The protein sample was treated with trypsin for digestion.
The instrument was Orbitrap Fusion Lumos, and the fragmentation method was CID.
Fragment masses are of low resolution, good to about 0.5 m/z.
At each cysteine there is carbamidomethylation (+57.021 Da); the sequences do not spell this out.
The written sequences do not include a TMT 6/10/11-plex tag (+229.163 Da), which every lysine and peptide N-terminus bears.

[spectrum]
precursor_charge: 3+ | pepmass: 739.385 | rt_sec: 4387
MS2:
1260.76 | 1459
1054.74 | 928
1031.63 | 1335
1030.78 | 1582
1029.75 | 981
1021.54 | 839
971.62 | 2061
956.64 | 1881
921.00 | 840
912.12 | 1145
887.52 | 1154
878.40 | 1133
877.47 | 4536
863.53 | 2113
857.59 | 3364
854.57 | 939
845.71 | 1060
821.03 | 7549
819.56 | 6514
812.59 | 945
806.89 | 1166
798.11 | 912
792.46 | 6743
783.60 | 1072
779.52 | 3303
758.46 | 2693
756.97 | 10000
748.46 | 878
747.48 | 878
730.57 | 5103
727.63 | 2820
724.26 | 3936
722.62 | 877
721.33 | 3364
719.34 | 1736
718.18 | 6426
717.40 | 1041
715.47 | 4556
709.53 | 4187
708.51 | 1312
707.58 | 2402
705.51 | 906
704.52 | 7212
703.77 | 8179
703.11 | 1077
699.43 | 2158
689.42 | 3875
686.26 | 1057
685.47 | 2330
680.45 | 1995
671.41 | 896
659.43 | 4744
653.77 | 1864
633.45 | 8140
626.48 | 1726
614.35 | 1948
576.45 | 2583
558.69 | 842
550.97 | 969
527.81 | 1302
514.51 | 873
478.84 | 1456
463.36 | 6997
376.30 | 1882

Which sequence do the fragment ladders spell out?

A neutral mass of 2215.133 Da follows from the precursor at m/z 739.385 with charge 3+.

y series, read from the C-terminus, starting from water plus a proton (19.018):
y1 376.30: +357.28 = K(+229.16)
y2 463.36: +87.06 = S
y3 576.45: +113.09 = L/I
y4 633.45: +57.00 = G
y5 704.52: +71.07 = A
y6 819.56: +115.04 = D
y7 956.64: +137.08 = H
Spacing between the final y ion and MH+: 1259.50 = a stretch that the mass alone does not identify

b ions read from the N-terminal end; the starting point is a proton (1.007):
b 659.43: +658.42 = a stretch that the mass alone does not identify
b 758.46: +99.03 = V
b 857.59: +99.13 = V
b 971.62: +114.03 = N
b 1260.76: +289.14 = tentatively C(+57.02) + E, order unknown

These singly charged ions give only part of the sequence: [658.42]VVN[289.14]HDAGLSK. L = Leu or Ile.

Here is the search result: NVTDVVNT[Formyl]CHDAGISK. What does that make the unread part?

The gap of 658.42 is [TMT6plex]-NVTD, calculated 658.349.
The gap of 289.14 is T[Formyl]C[Carbamidomethyl], calculated 289.073.
Whole peptide: calculated 2215.131 Da, measured 2215.133.

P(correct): 90%
Interpreted peaks: b11 2+ at 756.97; y4 at 633.45; b13 2+ at 821.03; y5 at 704.52; y2 at 463.36; b12 2+ at 792.46; y6 at 819.56; b4 at 659.43; b14 2+ at 877.47; b6 at 857.59; y12 2+ at 779.52; b5 at 758.46; y3 at 576.45; b10 2+ at 699.43; b7 at 971.62; y10 2+ at 680.45; y1 at 376.30; y7 at 956.64; b9 at 1260.76; y7 2+ at 478.84; y14 2+ at 887.52; b15-H2O 2+ at 912.12; b12-H2O 2+ at 783.60; b8 2+ at 550.97; y5 isotope at 705.51; b15 2+ at 921.00